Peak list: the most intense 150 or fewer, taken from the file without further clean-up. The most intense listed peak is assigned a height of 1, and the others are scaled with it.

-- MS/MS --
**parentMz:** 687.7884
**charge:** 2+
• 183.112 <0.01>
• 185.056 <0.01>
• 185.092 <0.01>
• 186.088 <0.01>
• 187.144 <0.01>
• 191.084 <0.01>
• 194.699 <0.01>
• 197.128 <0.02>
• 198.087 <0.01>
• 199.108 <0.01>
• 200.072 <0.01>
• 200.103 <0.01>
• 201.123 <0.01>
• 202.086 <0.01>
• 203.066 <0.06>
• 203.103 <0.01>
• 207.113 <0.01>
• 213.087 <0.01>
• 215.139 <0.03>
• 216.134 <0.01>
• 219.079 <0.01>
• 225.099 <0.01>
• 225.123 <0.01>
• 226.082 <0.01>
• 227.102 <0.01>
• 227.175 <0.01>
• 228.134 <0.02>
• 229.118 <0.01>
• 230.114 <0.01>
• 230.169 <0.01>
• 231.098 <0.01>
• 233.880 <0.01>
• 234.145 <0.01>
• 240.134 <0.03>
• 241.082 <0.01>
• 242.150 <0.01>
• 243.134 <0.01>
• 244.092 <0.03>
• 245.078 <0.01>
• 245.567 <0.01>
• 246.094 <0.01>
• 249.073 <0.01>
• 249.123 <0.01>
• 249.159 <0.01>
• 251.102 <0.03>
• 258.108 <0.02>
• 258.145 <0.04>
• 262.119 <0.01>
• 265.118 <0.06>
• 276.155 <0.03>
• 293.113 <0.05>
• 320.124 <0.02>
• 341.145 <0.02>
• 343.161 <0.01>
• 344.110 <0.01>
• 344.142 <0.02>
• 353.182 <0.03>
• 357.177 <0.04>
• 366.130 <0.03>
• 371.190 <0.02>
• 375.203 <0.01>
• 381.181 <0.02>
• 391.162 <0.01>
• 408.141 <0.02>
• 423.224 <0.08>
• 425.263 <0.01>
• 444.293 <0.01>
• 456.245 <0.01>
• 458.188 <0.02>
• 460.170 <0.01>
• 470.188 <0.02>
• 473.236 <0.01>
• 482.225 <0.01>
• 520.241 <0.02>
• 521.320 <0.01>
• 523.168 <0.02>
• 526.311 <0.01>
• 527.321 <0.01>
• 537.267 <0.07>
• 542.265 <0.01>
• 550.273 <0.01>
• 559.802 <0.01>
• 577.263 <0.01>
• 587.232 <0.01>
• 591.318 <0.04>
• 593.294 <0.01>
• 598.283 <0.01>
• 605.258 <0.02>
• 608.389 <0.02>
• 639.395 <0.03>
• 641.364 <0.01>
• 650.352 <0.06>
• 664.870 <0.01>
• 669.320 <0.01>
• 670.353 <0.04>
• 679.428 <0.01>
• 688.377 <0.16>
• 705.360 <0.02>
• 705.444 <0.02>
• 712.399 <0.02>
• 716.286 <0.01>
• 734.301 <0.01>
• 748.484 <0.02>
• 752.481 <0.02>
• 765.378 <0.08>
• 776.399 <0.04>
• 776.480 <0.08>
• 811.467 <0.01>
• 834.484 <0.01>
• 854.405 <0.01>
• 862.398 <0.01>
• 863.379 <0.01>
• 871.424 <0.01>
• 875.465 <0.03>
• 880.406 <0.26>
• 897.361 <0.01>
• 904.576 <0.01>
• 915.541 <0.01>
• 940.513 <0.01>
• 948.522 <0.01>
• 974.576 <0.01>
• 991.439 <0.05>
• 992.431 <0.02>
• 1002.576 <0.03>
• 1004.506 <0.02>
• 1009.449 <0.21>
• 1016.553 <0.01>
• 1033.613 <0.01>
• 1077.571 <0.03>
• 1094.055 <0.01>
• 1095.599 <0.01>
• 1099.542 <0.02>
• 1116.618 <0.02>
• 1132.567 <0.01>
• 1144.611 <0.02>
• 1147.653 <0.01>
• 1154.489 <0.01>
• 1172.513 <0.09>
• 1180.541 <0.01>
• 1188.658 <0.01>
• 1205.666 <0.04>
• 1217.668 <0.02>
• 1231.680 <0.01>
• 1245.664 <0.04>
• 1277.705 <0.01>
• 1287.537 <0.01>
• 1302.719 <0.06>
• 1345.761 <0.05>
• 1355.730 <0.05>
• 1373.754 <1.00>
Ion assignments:
mz,ion
276.155,y2 +EK
423.224,y3 +F
537.267,y4 +N
650.352,y5 +L
765.378,y6 +D
880.406,y7 +D
1009.449,y8 +E
1172.513,y9 +Y
1287.537,y10 +D
203.066,b2 +SD
366.130,b3 +Y
258.145,y2-H2O
520.241,y4-NH3
862.398,y7-H2O
863.379,y7-NH3
991.439,y8-H2O
185.056,b2-H2O
343.161,int(DLN)
344.142,int(DDL)
375.203,int(LNF)
391.162,int(NFE)
408.141,int(DYE)
458.188,int(DDLN)
523.168,int(DYED)
Putative IDs: {"SDYEDDLNFEK": 0.99}
Modified residues: none | Chemical formula: C59H83N13O25 | Mass error: -0.0 ppm | Explained intensity: 28% | Cleavages seen: 9 of 10 | Protein match: Myosin tail region-interacting protein MTI1 (BBC1, P47068) | Protein positions: 18-28 | Species: Saccharomyces cerevisiae | Measured neutral mass: 1373.562 Da

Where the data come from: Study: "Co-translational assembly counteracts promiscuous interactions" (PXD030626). The sample under study is from Saccharomyces cerevisiae. Conditions of this sample: material: affinity pull-down eluate. Protease used: trypsin. Instrument = Orbitrap Fusion Lumos. Fragments with a clear isotope pattern were recalculated as singly charged ions.